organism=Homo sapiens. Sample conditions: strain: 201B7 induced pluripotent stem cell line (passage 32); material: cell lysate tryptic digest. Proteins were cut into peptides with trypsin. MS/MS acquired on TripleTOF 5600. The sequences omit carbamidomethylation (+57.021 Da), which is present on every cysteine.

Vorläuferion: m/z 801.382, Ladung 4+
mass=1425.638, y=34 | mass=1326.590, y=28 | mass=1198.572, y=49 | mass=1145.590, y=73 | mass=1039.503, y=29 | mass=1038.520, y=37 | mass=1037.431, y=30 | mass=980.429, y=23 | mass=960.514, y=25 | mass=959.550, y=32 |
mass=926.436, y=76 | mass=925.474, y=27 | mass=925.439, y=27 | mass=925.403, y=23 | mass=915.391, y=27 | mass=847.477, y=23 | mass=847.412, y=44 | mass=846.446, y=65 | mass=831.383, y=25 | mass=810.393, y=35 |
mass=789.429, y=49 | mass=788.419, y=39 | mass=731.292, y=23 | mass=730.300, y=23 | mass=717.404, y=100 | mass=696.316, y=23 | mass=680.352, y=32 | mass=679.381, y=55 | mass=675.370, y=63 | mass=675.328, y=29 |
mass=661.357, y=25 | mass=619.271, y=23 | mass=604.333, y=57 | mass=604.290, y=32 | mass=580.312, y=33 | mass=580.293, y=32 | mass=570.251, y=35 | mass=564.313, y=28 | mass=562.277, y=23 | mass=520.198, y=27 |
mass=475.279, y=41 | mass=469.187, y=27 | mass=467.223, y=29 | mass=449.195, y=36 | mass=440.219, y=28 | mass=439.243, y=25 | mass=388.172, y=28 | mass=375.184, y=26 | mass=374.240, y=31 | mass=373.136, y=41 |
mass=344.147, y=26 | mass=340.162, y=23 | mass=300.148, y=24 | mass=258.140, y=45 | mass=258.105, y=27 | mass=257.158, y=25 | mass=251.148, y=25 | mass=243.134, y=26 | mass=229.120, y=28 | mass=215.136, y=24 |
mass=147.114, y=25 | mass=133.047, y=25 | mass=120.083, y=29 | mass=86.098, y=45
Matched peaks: 86.098 immonium L/I | 120.083 immonium F | 147.114 y1 | 251.148 b2 | 257.158 y2-H2O | 258.140 y2-NH3 | 373.136 internal DQE | 374.240 y3 | 467.223 b4 | 475.279 y4 | 580.312 b5 | 604.333 y5 | 661.357 b6-H2O | 679.381 b6 | 717.404 y6 | 846.446 y7 | 925.439 b8 | 959.550 y8 | 1038.520 b9 | 1145.590 y10 | 1198.572 b10
Peptide candidates:
#1 IHESIVMDLCQVFDQELDALEIETVQK (very high, 99%)
Mods: only the fixed ones; Matched intensity: 41%; Backbone bonds with an ion: 15 of 26; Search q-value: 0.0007; Source protein: Pre-mRNA-processing-splicing factor 8 (PRPF8, Q6P2Q9); Residues: 1585-1611; Taxon: Homo sapiens